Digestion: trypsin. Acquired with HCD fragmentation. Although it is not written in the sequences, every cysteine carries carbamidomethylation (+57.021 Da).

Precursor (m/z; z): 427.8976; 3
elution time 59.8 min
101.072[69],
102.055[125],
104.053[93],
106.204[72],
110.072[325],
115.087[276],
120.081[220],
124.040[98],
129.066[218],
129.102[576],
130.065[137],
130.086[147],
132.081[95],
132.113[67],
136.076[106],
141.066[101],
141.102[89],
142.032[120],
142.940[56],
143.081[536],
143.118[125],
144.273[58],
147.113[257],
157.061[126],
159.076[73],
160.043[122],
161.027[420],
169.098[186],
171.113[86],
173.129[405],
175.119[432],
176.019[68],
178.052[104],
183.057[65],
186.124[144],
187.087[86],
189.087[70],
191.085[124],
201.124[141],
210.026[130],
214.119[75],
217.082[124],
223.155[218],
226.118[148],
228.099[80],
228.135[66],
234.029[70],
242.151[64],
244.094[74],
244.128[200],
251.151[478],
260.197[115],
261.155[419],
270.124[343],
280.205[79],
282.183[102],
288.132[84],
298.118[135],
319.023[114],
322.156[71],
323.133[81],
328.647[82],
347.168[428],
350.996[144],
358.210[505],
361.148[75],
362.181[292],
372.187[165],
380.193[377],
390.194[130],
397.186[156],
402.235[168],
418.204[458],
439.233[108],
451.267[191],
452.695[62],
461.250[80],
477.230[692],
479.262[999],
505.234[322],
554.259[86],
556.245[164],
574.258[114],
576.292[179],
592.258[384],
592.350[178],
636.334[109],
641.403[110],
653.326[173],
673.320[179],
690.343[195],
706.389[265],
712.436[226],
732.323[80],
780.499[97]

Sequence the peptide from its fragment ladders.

At charge 3+, a precursor m/z of 427.8976 gives a neutral mass of 1280.671 Da.

Stepping through the y ions from the C-terminus, beginning from water plus a proton (19.018):
y1 147.113: +128.095 = K
y2 261.155: +114.042 = N
y3 390.194: +129.039 = E
y4 477.230: +87.036 = S
y6 690.343: +213.113 = a gap that could be G + R, or N + V
How far from the last y ion to MH+? 591.34 = an unresolved gap

b series, reading in from the N-terminus, initial value a proton (1.007):
b2 251.151: +250.144 = a gap that could be H + L/I
b3 380.193: +129.042 = E
b4 479.262: +99.069 = V
b5 592.350: +113.088 = L/I
b6 706.389: +114.039 = N

Across the two ladders, b 706.389 to the complement of y 477.230: 99.07 = V

The steps fix (250.144 Da)EVLNVSENK, where a mass stands for residues that they leave open. Read L as L or I.

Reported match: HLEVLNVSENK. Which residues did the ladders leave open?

HL weighs 250.143, for the gap of 250.144.
Total: 1280.672 Da calculated, 1280.671 Da from the precursor.

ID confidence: almost certain
Peak annotations:
mz,ion
102.055,immonium E
110.072,immonium H
129.102,y1-H2O
130.086,y1-NH3
147.113,y1
187.087,y3-NH3++
223.155,a2
244.128,y2-NH3
251.151,b2
261.155,y2
362.181,b3-H2O
372.187,y3-H2O
380.193,b3
390.194,y3
451.267,a4
461.250,b4-H2O
477.230,y4
479.262,b4
592.350,b5
673.320,y6-NH3
690.343,y6
706.389,b6